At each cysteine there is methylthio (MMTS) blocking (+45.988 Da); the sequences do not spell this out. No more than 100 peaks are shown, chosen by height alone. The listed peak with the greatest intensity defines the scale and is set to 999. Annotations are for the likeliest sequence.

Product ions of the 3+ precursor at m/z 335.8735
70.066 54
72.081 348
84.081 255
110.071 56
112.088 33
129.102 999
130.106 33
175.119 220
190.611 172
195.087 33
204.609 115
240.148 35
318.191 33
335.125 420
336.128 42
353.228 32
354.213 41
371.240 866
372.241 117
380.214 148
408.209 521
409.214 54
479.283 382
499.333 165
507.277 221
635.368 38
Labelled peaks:
- y1+, 175.119
- y3+, 371.240
- y4+, 499.333
- b4+, 408.209
- b4++, 204.609
- b5+, 507.277
- b6+, 635.368
- b6++, 318.191
- y3-H2O+, 353.228
- y3-NH3+, 354.213
- a4+, 380.214
- a5+, 479.283
- int. GH, 195.087
- immonium P, 70.066
- immonium V, 72.081
- immonium K-NH3, 84.081
- immonium H, 110.071
- immonium R-NH3, 112.088
- y3+ isotope, 372.241
- b4+ isotope, 409.214
Candidate: GRGHVKPVR
Reliability: confident, 99%
Mods: none; Molecular formula: C43H76N18O10; Calculated mass: 1004.5992 Da; Backbone bonds with an ion: 4 of 8; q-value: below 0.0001; Measured neutral mass: 1004.599 Da

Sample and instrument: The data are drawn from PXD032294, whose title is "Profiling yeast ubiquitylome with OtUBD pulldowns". Sample: Saccharomyces cerevisiae. Experimental condition: material: whole cell lysate, affinity pulldown eluate; medium: YPD; time: mid-exponential phase. The digestion used trypsin. Data were collected on Q Exactive.